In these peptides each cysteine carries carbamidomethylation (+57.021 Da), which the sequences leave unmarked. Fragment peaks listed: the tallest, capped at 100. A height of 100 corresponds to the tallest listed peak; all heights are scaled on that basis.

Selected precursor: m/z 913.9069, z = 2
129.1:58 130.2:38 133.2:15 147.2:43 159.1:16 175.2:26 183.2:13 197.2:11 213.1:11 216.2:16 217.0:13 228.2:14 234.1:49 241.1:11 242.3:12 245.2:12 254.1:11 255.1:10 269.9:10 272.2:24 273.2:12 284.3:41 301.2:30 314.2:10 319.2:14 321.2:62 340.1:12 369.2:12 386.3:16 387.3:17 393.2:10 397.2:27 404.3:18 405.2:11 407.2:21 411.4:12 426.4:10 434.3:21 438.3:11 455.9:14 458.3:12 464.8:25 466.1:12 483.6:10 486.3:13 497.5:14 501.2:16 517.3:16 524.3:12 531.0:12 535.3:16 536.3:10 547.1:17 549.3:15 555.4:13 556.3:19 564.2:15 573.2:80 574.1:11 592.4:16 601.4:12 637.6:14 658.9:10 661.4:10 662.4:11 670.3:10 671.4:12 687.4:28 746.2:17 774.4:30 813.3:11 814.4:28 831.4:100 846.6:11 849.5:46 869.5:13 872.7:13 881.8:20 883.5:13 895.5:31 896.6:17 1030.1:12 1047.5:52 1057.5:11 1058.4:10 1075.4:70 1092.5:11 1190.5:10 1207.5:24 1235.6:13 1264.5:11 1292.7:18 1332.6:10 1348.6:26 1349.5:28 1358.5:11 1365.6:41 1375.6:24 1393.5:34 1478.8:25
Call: RDWDNSGPFCGTISSK, probability 99%
Formula: C77H115N23O27S
Theoretical neutral mass: 1825.8053 Da
Precursor error: -3.3 ppm
Bond coverage: 13 of 15
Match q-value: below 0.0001
From protein: Protein PALS2 (PALS2, Q9NZW5)
Residues: 289-304
Taxon: Homo sapiens
Stretches of unproven order: R1-D2, P8-F9
Assigned peaks: 129.1 = a1 or y1-H2O | 147.2 = y1 | 159.1 = imm(W) | 234.1 = y2 | 254.1 = b2-H2O | 272.2 = b2 | 321.2 = y3 | 434.3 = y4 | 458.3 = b3 | 517.3 = y5-H2O | 535.3 = y5 | 556.3 = b4-NH3 | 573.2 = b4 | 574.1 = b4 13C | 592.4 = y6 | 670.3 = b5-NH3 | 687.4 = b5 | 774.4 = b6 | 813.3 = b7-H2O | 814.4 = b7-NH3 | 831.4 = b7 | 1075.4 = b9 | 1235.6 = b10 | 1292.7 = b11 | 1375.6 = b12-H2O | 1393.5 = b12

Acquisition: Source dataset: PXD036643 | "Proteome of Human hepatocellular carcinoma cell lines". The sample was prepared from Homo sapiens. Cells lysed in T-PER with sonication, FASP trypsin digestion, high-pH reversed-phase tip fractionation into six fractions; nanoLC C18 80-min gradient on Orbitrap Fusion Lumos, DDA with HCD and ion-trap MS2. Sample details: run type: fraction series; strain: HCCLM3; material: cultured cells; health: hepatocellular carcinoma; medium: DMEM with 10% fetal bovine serum; extract: whole-cell lysate tryptic peptides, high-pH reversed-phase fractionated; fraction: 4. The digesting enzyme was trypsin. MS/MS fragmentation: HCD. Fragment m/z values are accurate only to about 0.5.